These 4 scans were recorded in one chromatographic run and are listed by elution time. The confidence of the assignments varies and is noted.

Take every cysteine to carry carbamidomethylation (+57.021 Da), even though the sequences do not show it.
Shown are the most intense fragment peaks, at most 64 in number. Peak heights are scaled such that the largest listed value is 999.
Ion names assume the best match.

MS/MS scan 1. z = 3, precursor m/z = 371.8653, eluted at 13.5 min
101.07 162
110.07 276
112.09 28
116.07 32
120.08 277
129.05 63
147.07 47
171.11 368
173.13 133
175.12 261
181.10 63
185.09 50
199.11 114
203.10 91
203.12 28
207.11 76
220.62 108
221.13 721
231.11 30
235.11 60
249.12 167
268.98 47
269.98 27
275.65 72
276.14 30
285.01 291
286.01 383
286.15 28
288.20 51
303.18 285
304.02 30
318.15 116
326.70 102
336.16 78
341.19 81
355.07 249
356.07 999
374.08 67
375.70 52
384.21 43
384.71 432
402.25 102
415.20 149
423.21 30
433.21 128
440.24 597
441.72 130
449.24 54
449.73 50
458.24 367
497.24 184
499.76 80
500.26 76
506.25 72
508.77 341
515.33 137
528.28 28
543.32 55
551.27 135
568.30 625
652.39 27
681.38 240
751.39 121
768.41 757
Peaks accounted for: y1 = 175.12, y2 = 303.18, y3 = 440.24, y3++ = 220.62, y4 = 568.30, y5 = 681.38, y5++ = 341.19, y6 = 768.41, y6++ = 384.71, y7++ = 458.24, y8++ = 508.77, b2 = 199.11, b4 = 433.21, y2-NH3 = 286.15, y3-NH3 = 423.21, y4-NH3 = 551.27, y4-NH3++ = 276.14, y6-NH3 = 751.39, y6-H2O++ = 375.70, y7-H2O++ = 449.24, y7-NH3++ = 449.73, y8-H2O++ = 499.76, y8-NH3++ = 500.26, b2-H2O = 181.10, b4-H2O = 415.20, b5-H2O = 528.28, a2 = 171.11, internal-FS-CO = 207.11, internal-TF-CO = 221.13, internal-TF-H2O = 231.11, internal-FS = 235.11, internal-TF = 249.12, internal-TFS-H2O = 318.15, internal-TFS = 336.16, immonium Q = 101.07, immonium H = 110.07, immonium R-NH3 = 112.09, immonium F = 120.08
Peptide matches:
1. PTFSIQHQR [high]
Explained intensity: 68%
Order not fixed by the main ion series: none

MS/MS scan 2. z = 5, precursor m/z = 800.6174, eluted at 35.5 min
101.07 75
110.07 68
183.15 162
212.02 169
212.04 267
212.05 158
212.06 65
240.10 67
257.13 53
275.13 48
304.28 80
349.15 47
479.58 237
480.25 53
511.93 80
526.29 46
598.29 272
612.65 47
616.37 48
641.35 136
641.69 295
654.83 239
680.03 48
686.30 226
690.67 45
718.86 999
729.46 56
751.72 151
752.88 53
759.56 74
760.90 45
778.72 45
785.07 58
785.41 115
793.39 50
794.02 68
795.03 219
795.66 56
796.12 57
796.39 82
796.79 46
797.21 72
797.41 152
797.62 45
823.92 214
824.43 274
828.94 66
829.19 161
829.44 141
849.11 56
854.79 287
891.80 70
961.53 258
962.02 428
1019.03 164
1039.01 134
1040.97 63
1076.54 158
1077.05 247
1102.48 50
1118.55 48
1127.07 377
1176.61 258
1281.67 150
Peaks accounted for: y5 = 616.37, y6 = 729.46, y16++ = 961.53, y16+++ = 641.35, y17++ = 1019.03, y18++ = 1076.54, y19++ = 1127.07, y19+++ = 751.72, y20++ = 1176.61, y22++ = 1281.67, y22+++ = 854.79, b2 = 275.13, b5 = 686.30, b10++ = 598.29, b11++ = 654.83, b12++ = 718.86, b12+++ = 479.58, b13+++ = 511.93, b14++ = 823.92, b18++ = 1039.01, y19-NH3++ = 1118.55, internal-PLVTD = 526.29, immonium Q = 101.07, immonium H = 110.07, y16+++ M+1 = 641.69, b14++ M+1 = 824.43, y16++ M+1 = 962.02, y18++ M+1 = 1077.05
Peptide matches:
1. HHHHHPPMIALQPLVTDDPTQVHHHQEVILVQTR picked at isotope +1 [fairly high]
Explained intensity: 66%
Order not fixed by the main ion series: P6-A10, P19-V28, L30-R34

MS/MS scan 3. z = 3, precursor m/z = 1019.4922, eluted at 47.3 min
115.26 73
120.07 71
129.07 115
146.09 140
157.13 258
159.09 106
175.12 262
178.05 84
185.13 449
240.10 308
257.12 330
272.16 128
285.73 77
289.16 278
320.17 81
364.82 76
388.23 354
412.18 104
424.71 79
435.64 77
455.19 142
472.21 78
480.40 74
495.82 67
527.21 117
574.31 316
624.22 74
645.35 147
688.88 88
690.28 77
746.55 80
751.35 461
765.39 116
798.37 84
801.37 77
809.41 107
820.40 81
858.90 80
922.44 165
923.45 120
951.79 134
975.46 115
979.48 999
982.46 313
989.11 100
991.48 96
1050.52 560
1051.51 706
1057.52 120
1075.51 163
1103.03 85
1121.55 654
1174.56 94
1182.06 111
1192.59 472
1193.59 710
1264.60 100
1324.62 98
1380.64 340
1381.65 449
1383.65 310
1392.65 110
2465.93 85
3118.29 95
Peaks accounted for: y1 = 175.12, y2 = 289.16, y3 = 388.23, y4 = 574.31, y5 = 645.35, y8 = 979.48, y9 = 1050.52, y10 = 1121.55, y11 = 1192.59, b8-H2O = 809.41, internal-IAS = 272.16, internal-PEGQ = 412.18, internal-PEGQD = 527.21, internal-PEGQDY = 690.28, immonium W = 159.09, y9 M+1 = 1051.51
Peptide matches:
1. ACARIASPEGQDYLKGM(+15.99)AAAGNYAWVNR [fairly high]
Explained intensity: 41%
Order not fixed by the main ion series: A1-M17, G21-Y23

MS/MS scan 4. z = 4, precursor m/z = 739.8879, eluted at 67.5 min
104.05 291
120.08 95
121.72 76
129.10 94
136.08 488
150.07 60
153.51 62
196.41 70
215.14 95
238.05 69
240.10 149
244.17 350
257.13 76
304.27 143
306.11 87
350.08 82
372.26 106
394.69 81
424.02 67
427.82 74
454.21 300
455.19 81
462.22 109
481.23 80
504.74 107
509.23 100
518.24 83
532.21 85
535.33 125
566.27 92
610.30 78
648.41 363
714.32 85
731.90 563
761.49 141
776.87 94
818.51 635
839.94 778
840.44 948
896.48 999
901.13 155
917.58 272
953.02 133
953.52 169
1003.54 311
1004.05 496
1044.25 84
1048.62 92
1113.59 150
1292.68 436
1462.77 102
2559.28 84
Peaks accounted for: y2 = 244.17, y3 = 372.26, y4 = 535.33, y5 = 648.41, y6 = 761.49, y7 = 818.51, y8 = 917.58, y9 = 1048.62, y11 = 1292.68, y13++ = 731.90, y15++ = 839.94, y16++ = 896.48, y17++ = 953.02, y18++ = 1003.54, y20++ = 1113.59, y1-H2O = 129.10, internal-TL = 215.14, immonium M = 104.05, immonium Y = 136.08, y15++ M+1 = 840.44, y17++ M+1 = 953.52, y18++ M+1 = 1004.05
Peptide matches:
1. DIN(+0.98)KMKGYTLLSEGIDEMVGIIYKPK [medium]
2. DINKMKGYTLLSEGIDEMVGIIYKPK picked at isotope +1 [very low]
The extra dalton could be deamidation or an isotope peak.

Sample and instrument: The sample originates from Homo sapiens. Sample conditions: strain: U2OS; material: cells; method: Q Exactive HF; fraction: F5. MS/MS fragmentation: HCD.